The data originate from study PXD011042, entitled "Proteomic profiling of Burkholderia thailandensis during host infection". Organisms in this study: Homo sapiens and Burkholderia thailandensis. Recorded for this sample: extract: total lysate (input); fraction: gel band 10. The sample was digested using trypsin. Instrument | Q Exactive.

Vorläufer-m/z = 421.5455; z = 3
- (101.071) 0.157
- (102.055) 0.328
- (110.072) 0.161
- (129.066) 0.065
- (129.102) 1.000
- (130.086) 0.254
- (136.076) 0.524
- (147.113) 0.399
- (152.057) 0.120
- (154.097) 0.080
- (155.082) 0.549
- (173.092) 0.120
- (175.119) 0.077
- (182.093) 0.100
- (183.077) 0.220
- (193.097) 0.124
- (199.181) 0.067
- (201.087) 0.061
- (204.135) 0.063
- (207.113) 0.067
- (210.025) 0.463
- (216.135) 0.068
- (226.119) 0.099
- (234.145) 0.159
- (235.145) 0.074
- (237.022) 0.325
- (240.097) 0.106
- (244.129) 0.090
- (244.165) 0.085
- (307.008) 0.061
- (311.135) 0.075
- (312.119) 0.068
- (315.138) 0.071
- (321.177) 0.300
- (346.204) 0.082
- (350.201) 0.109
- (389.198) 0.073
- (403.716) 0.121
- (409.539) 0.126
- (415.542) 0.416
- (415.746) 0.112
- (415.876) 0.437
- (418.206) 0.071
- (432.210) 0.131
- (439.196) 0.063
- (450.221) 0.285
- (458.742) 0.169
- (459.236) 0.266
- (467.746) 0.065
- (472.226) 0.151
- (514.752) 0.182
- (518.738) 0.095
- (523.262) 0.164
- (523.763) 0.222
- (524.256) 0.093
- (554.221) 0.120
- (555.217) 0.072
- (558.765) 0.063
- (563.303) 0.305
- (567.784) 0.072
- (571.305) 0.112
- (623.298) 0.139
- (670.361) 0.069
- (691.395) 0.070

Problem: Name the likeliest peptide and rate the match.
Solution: {"QAEQDKLESSK": "99%"}

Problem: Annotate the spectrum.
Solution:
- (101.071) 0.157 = a1
- (102.055) 0.328 = immonium E
- (110.072) 0.161 = n/a
- (129.066) 0.065 = n/a
- (129.102) 1.000 = y1-18
- (130.086) 0.254 = y1-17
- (136.076) 0.524 = n/a
- (147.113) 0.399 = y1
- (152.057) 0.120 = n/a
- (154.097) 0.080 = n/a
- (155.082) 0.549 = n/a
- (173.092) 0.120 = int(AE-28)
- (175.119) 0.077 = n/a
- (182.093) 0.100 = b2-18
- (183.077) 0.220 = b2-17
- (193.097) 0.124 = n/a
- (199.181) 0.067 = n/a
- (201.087) 0.061 = int(AE)
- (204.135) 0.063 = n/a
- (207.113) 0.067 = n/a
- (210.025) 0.463 = n/a
- (216.135) 0.068 = y2-18
- (226.119) 0.099 = n/a
- (234.145) 0.159 = y2
- (235.145) 0.074 = n/a
- (237.022) 0.325 = n/a
- (240.097) 0.106 = n/a
- (244.129) 0.090 = int(DK)
- (244.165) 0.085 = n/a
- (307.008) 0.061 = n/a
- (311.135) 0.075 = b3-18
- (312.119) 0.068 = b3-17
- (315.138) 0.071 = n/a
- (321.177) 0.300 = y3
- (346.204) 0.082 = y6(2+)
- (350.201) 0.109 = n/a
- (389.198) 0.073 = n/a
- (403.716) 0.121 = y7(2+)
- (409.539) 0.126 = n/a
- (415.542) 0.416 = precursor-18(3+)
- (415.746) 0.112 = n/a
- (415.876) 0.437 = precursor-17(3+)
- (418.206) 0.071 = n/a
- (432.210) 0.131 = y4-18
- (439.196) 0.063 = b4-18
- (450.221) 0.285 = y4
- (458.742) 0.169 = y8-18(2+)
- (459.236) 0.266 = y8-17(2+)
- (467.746) 0.065 = y8(2+)
- (472.226) 0.151 = n/a
- (514.752) 0.182 = n/a
- (518.738) 0.095 = n/a
- (523.262) 0.164 = y9-18(2+)
- (523.763) 0.222 = n/a
- (524.256) 0.093 = n/a
- (554.221) 0.120 = b5-18
- (555.217) 0.072 = n/a
- (558.765) 0.063 = b10(2+)
- (563.303) 0.305 = y5
- (567.784) 0.072 = y10(2+)
- (571.305) 0.112 = n/a
- (623.298) 0.139 = n/a
- (670.361) 0.069 = n/a
- (691.395) 0.070 = y6

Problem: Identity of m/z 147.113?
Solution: The ion observed at m/z 147.113 is y1. It represents the last residue (K), charge 1+.

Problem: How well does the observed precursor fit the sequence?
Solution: The error is -0.3 ppm relative to the theoretical m/z of 421.5456.

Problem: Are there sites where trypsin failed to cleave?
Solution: 1 in total, after K6.